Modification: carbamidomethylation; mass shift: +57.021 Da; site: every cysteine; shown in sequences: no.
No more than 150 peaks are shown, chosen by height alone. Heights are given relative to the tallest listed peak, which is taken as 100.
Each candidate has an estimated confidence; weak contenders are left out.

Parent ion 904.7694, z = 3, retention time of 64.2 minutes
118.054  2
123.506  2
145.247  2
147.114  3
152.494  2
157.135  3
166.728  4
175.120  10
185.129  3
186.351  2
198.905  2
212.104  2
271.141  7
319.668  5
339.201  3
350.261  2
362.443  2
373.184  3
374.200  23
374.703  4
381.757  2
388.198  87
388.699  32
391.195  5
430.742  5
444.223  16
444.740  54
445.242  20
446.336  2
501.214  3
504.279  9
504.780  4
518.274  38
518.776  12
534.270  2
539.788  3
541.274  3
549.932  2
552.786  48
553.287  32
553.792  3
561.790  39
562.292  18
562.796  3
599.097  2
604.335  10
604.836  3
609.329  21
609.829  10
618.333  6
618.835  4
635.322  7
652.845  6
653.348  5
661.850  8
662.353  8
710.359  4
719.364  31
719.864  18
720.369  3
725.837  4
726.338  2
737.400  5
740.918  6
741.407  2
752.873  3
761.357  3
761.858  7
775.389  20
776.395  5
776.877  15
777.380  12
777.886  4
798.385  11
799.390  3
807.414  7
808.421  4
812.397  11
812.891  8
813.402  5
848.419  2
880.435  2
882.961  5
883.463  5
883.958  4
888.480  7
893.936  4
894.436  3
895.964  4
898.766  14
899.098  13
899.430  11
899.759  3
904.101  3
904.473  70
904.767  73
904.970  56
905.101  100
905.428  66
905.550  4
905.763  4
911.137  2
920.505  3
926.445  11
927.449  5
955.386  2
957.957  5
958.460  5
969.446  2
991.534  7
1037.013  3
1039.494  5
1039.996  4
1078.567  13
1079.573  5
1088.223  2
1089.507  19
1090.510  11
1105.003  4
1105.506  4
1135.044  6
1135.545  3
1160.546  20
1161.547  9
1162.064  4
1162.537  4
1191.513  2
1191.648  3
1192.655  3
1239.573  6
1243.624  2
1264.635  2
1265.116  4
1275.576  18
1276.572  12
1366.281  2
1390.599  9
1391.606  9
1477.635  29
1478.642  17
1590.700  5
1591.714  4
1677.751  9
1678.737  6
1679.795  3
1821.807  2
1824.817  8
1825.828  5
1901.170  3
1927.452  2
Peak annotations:
175.12: y1
391.20: y3
504.28: y4
635.32: y5
798.39: y6
926.45: y7
1089.51: y8
1160.55: y9
1275.58: y10
1390.60: y11
1477.64: y12
1677.75: y14
1824.82: y15
1135.04: y19(2+)
373.18: b3
444.22: b4
541.27: b5
271.14: b5(2+)
319.67: b6(2+)
775.39: b7
388.20: b7(2+)
888.48: b8
444.74: b8(2+)
518.27: b9(2+)
561.79: b10(2+)
618.33: b11(2+)
661.85: b12(2+)
719.36: b13(2+)
776.88: b14(2+)
812.40: b15(2+)
893.94: b16(2+)
957.96: b17(2+)
1039.49: b18(2+)
1105.00: b19(2+)
552.79: b10-18(2+)
609.33: b11-18(2+)
652.85: b12-18(2+)
710.36: b13-18(2+)
898.77: parent-18(3+)
904.77: parent(3+)
388.70: b7(2+) 13C
445.24: b8(2+) 13C
518.78: b9(2+) 13C
553.29: b10-18(2+) 13C
553.79: b10-18(2+) 13C2
562.29: b10(2+) 13C
562.80: b10(2+) 13C2
609.83: b11-18(2+) 13C
618.84: b11(2+) 13C
653.35: b12-18(2+) 13C
662.35: b12(2+) 13C
719.86: b13(2+) 13C
720.37: b13(2+) 13C2
776.40: b7 13C
777.38: b14(2+) 13C
777.89: b14(2+) 13C2
799.39: y6 13C
894.44: b16(2+) 13C
899.10: parent-18(3+) 13C
899.43: parent-18(3+) 13C2
899.76: parent-18(3+) 13C3
905.10: parent(3+) 13C
905.43: parent(3+) 13C2
905.76: parent(3+) 13C3
927.45: y7 13C
958.46: b17(2+) 13C
1040.00: b18(2+) 13C
1090.51: y8 13C
1105.51: b19(2+) 13C
1135.55: y19(2+) 13C
1161.55: y9 13C
1276.57: y10 13C
1391.61: y11 13C
1478.64: y12 13C
1825.83: y15 13C
Peptide: RSEAPPHIFSISDN(deam)AYQYMLTDR
Probability correct: 0.99
PTMs: deamidation on N14
Elemental formula: C119H178N32O39S
Neutral mass: 2711.286 Da

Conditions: The sample was prepared from Homo sapiens. The sample: clinical group: histologically normal; time: adult; material: heart; extract: basic reversed-phase peptide fractionation; method: basic reversed-phase fractionation, LTQ Orbitrap Velos; fraction: 21. The peptides result from digestion with trypsin. Fragmentation by HCD.